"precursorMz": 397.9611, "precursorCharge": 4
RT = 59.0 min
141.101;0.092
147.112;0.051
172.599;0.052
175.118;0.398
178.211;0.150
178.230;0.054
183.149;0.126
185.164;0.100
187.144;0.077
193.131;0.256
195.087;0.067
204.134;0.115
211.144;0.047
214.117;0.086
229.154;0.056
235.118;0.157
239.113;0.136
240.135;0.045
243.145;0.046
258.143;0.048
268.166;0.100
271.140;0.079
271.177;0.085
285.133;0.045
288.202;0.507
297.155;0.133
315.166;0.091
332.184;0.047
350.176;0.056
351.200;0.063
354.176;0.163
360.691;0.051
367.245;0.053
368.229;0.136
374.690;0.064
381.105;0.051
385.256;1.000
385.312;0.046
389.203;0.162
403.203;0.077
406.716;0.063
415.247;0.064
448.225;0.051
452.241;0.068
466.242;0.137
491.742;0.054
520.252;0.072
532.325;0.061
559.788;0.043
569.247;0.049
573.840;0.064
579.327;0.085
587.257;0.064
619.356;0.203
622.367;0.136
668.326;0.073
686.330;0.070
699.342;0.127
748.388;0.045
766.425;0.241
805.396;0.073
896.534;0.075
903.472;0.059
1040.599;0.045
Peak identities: 175.118 y1; 183.149 int PL-CO; 193.131 y3++; 211.144 int PL; 214.117 int VN; 239.113 int TH; 271.177 y2-NH3; 285.133 int HF; 288.202 y2; 297.155 int VNT-H2O; 315.166 int VNT; 354.176 b2-H2O; 367.245 y3-H2O; 368.229 y3-NH3; 385.256 y3; 403.203 b6-H2O++; 452.241 y7++; 520.252 b8-H2O++; 532.325 y4; 559.788 y9++; 619.356 y5; 668.326 b5-H2O; 699.342 b11-NH3++; 766.425 y6; 805.396 b6-H2O; 903.472 y7
Best candidate: EK(gg)VNTHFSFPLR - 99%
Mods: a diglycine remnant of ubiquitin on K2
Intensity explained: 61%
Bond coverage: 8 of 11
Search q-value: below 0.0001
Source protein: Ubiquitin carboxyl-terminal hydrolase 34 (USP34, Q70CQ2)
Protein's organism: Homo sapiens
Precursor neutral mass: 1587.815 Da
Residues the ladder does not order: E1-V3, N4-T5

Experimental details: Sample source (organism): Homo sapiens. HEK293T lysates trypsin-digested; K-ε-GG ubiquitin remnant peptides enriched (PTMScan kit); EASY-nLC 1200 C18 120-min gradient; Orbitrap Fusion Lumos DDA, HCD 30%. Sample conditions: strain: HEK293T; material: cells; genotype: mysterin wild type overexpression; extract: K-ε-GG ubiquitin remnant peptide enrichment. Proteolysis was carried out with trypsin. Data were collected with HCD fragmentation on Orbitrap Fusion Lumos.